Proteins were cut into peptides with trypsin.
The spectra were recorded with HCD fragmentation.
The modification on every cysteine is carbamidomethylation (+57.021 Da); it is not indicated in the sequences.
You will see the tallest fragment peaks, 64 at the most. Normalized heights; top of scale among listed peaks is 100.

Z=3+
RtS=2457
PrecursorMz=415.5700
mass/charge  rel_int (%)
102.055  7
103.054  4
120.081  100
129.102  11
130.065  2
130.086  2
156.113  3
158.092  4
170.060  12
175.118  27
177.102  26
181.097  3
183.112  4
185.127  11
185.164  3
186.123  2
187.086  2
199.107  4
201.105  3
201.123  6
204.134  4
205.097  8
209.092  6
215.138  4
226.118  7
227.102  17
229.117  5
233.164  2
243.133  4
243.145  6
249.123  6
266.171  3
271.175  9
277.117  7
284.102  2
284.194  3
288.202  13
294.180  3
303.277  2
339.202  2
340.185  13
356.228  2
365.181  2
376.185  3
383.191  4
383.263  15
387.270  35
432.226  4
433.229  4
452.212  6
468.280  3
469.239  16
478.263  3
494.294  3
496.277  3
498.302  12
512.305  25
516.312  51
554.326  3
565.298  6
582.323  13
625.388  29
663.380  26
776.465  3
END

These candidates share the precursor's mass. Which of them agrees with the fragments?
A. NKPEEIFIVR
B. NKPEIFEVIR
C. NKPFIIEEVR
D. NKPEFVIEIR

The answer is B, NKPEIFEVIR.

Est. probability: 99%
Fragment annotation: y1 (175.118) | y2 (288.202) | y3 (387.270) | y4 (516.312) | y5 (663.380) | y6 (776.465) | b2 (243.145) | b4 (469.239) | b5 (582.323) | y1-NH3 (158.092) | y2-NH3 (271.175) | y4-H2O (498.302) | b2-NH3 (226.118) | b4-NH3 (452.212) | b5-NH3 (565.298) | a5 (554.326) | int PE-CO (199.107) | int EV-CO (201.123) | int PE-H2O (209.092) | int EI-CO (215.138) | int PE (227.102) | int EV (229.117) | int EI (243.133) | int FE-CO (249.123) | int FE (277.117) | int PEI (340.185) | int FEV (376.185) | int KPEI (468.280) | immonium E (102.055) | immonium F (120.081)